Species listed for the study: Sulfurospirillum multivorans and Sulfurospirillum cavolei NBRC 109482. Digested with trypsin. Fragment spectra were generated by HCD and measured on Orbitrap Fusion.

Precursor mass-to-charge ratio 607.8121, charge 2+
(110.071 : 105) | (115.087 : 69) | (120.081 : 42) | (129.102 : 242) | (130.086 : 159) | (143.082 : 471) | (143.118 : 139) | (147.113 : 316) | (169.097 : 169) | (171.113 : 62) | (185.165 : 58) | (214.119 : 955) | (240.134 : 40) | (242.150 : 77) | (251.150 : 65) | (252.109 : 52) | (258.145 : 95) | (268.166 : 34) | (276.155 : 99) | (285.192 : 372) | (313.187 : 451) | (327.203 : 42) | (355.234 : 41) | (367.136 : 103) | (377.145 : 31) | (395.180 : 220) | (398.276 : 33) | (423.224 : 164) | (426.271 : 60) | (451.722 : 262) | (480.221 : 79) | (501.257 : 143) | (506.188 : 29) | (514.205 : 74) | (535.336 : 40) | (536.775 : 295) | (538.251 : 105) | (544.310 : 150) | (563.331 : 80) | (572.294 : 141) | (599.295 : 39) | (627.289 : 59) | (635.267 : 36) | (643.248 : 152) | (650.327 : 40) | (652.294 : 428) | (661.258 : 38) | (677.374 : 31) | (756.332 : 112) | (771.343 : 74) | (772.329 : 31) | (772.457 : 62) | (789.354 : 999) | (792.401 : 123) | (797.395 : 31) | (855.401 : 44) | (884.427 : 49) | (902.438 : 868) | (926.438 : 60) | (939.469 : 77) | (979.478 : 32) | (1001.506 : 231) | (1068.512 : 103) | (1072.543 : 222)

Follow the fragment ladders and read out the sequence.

From precursor m/z 607.8121 and charge 2+, the neutral mass comes to 1213.610 Da.

Starting from water plus a proton (19.018), the y series reads from the C-terminus:
y1 147.113: +128.095 = K
y2 276.155: +129.042 = E
y3 423.224: +147.069 = F
y4 538.251: +115.027 = D
y5 652.294: +114.043 = N
y6 789.354: +137.060 = H
y7 902.438: +113.084 = L/I
y8 1001.506: +99.068 = V
y9 1072.543: +71.037 = A
The whole peptide (MH+) lies 142.07 above the last y ion, matching a mass that would fit A + A

In the b series, reading runs from the N-terminus and begins at a proton (1.007):
b2 143.082: +142.075 = a mass that would fit A + A
b3 214.119: +71.037 = A
b4 313.187: +99.068 = V
b5 426.271: +113.084 = L/I
b6 563.331: +137.060 = H
b7 677.374: +114.043 = N
b8 792.401: +115.027 = D
b9 939.469: +147.068 = F
b10 1068.512: +129.043 = E
What is left from the last b ion to MH+ less water: 128.09 = K

Partial sequence: (142.075 Da)AVLHNDFEK. I and L are not distinguished.

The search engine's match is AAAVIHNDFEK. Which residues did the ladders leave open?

142.075 Da is AA, whose residues add up to 142.074.
The peptide's calculated mass is 1213.609 Da.

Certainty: 0.99
Interpreted peaks: y1 147.113 | y2 276.155 | y3 423.224 | y4 538.251 | y5 652.294 | y6 789.354 | y6++ 395.180 | y7 902.438 | y7++ 451.722 | y8 1001.506 | y8++ 501.257 | y9 1072.543 | y9++ 536.775 | y10++ 572.294 | b2 143.082 | b3 214.119 | b4 313.187 | b5 426.271 | b6 563.331 | b7 677.374 | b8 792.401 | b9 939.469 | b10 1068.512 | y1-H2O 129.102 | y1-NH3 130.086 | y2-H2O 258.145 | y5-NH3 635.267 | y6-H2O 771.343 | y6-NH3 772.329 | y7-H2O 884.427 | a2 115.087 | a4 285.192 | a5 398.276 | a6 535.336 | precursor-NH3++ 599.295 | int AV-CO 143.118 | int AV 171.113 | int AAV 242.150 | int IH 251.150 | int HN 252.109 | int AAVI 355.234 | int HND 367.136 | int NDF 377.145 | int IHND 480.221 | int NDFE 506.188 | int HNDF 514.205 | imm. H 110.071 | imm. F 120.081